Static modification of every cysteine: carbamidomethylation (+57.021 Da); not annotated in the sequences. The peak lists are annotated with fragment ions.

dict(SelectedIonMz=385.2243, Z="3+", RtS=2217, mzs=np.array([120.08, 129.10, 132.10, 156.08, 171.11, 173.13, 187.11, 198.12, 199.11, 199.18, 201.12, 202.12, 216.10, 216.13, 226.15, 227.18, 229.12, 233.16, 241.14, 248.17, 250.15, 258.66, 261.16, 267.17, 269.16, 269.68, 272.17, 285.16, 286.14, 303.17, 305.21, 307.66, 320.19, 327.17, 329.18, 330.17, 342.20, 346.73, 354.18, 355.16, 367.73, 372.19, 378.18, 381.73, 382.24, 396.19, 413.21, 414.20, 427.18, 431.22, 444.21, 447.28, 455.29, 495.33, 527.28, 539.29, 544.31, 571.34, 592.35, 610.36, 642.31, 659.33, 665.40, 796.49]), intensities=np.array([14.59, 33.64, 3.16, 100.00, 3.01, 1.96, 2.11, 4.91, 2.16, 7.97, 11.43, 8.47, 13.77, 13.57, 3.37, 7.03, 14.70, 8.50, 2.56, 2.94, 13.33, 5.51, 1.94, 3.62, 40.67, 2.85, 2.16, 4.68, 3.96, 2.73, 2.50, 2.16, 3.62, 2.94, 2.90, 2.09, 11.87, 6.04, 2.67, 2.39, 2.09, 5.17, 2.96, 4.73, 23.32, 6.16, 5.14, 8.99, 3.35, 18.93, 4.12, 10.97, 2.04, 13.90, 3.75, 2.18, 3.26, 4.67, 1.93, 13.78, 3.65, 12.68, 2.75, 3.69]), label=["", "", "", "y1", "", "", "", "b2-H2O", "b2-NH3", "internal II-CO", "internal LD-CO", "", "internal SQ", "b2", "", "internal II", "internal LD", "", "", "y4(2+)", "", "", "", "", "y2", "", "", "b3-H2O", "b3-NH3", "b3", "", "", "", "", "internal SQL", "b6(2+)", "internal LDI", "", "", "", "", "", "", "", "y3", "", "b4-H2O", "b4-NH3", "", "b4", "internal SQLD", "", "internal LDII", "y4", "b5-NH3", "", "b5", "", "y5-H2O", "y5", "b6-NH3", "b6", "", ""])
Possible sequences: {"SKSQLDIIIH": "98%"}
Modifications: none
Elemental formula: C51H88N14O16
Mass error: +0.7 ppm
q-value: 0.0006
Protein: X-ray repair cross-complementing protein 5 (XRCC5, P13010)
Taxon: Homo sapiens

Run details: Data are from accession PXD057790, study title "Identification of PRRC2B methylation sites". The sample originates from Homo sapiens. Anti-HA immunoprecipitation from HEK 293T cells; S-trap digestion with chymotrypsin, reduction and alkylation, Oasis HLB cleanup; nanoAcquity nanoLC on Q Exactive Plus, DDA Top10; Proteome Discoverer search for arginine methylation. Sample conditions: strain: HEK 293T; extract: chymotrypsin digest. The protein sample was treated with chymotrypsin for digestion. Fragmentation = HCD.